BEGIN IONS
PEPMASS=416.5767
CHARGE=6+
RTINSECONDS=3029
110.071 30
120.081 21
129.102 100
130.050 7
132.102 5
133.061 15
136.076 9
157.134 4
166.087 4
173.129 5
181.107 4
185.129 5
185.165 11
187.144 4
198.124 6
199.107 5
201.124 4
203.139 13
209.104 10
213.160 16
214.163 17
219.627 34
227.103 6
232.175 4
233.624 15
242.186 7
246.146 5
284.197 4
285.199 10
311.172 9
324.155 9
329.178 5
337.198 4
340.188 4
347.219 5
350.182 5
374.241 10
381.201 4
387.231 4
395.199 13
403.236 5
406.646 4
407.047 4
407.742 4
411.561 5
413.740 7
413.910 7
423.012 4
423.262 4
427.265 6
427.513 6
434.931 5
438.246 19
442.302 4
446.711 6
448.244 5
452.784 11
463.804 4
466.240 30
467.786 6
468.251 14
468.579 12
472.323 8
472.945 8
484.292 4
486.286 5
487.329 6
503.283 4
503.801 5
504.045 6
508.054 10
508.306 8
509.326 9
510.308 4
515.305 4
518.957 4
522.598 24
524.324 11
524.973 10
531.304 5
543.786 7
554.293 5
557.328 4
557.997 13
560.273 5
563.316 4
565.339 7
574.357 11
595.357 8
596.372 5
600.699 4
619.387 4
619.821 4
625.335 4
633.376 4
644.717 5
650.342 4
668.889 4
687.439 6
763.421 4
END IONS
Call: [Acetyl]-SKAHPPELKKFMDKKLSLKLN, very high, 99%
Modifications: acetylation on the N-terminus
Elemental formula: C114H192N30O30S
Share of listed intensity explained: 32%
Cleavages seen: 14 of 20
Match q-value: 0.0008
From protein: Small nuclear ribonucleoprotein G (SNRPG, P62308)
Taxon: Homo sapiens
Measured neutral mass: 2493.417 Da
Order not shown by the fragments: K2-A3, P6-E7, L8-K10, M12-D13
Explained peaks:
110.071,H immonium
120.081,F immonium
130.050,b1
133.061,y1
233.624,b4++
246.146,y2
311.172,b3-H2O
324.155,internal PPE
329.178,b3
337.198,internal KAH
340.188,internal PEL
374.241,y3
395.199,b7++
413.740,parent-NH3^6
413.910,parent-NH3^6 isotope
438.246,a4
442.302,internal KLSL
463.804,y8-NH3++
466.240,b4
472.323,y8++
487.329,y4
557.328,y5-NH3
565.339,internal PPELK
574.357,y5
595.357,y10++
644.717,y16+++
668.889,y11++
687.439,y6

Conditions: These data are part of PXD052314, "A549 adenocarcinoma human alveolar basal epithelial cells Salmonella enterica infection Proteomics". The study's record names Escherichia coli and Homo sapiens. Sample details: strain: A549; material: cells. Undigested sample; no protease applied. Fragmentation: HCD; instrument: Orbitrap Exploris 480.